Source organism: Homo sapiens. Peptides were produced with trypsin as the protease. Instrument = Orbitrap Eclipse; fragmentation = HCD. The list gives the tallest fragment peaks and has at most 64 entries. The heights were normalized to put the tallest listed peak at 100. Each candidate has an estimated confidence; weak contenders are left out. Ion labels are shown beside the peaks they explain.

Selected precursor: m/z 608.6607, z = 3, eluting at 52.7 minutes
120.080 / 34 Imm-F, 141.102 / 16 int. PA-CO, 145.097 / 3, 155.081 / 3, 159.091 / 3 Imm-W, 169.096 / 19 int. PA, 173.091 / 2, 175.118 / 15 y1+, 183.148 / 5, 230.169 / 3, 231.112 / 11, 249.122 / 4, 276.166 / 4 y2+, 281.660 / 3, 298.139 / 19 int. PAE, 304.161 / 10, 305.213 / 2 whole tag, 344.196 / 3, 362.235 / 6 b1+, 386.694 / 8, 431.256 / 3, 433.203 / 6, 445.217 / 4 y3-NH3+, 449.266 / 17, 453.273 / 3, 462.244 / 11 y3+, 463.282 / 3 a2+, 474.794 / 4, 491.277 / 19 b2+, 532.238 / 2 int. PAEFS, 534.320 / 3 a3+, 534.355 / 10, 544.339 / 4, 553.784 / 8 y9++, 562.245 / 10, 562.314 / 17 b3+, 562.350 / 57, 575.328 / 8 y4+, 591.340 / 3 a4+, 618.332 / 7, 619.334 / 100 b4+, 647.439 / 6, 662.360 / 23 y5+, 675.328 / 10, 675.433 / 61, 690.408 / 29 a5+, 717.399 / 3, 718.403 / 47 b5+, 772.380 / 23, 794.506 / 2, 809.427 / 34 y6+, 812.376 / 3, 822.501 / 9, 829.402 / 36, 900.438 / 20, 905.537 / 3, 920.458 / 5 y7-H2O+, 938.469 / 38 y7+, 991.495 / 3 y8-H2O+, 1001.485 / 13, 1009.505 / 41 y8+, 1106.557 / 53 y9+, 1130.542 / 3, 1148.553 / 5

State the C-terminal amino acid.
R = arginine.

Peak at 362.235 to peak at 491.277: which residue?
Between the peaks lies a gap of 129.042, matching glutamate (E), for which the residue mass is 129.043.

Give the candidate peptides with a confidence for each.
[+304.2071]-GEAGVPAEFSIWTR (90%)

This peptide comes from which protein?
Filamin-B (FLNB, O75369), residues 2206 to 2219.

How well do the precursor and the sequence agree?
The expected m/z is 608.6586, making the error +3.5 ppm.

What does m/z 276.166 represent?
The signal at m/z 276.166 corresponds to y2+, namely the last 2 residues (TR), charge 1+.

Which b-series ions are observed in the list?
b1, b2, b3, b4 and b5.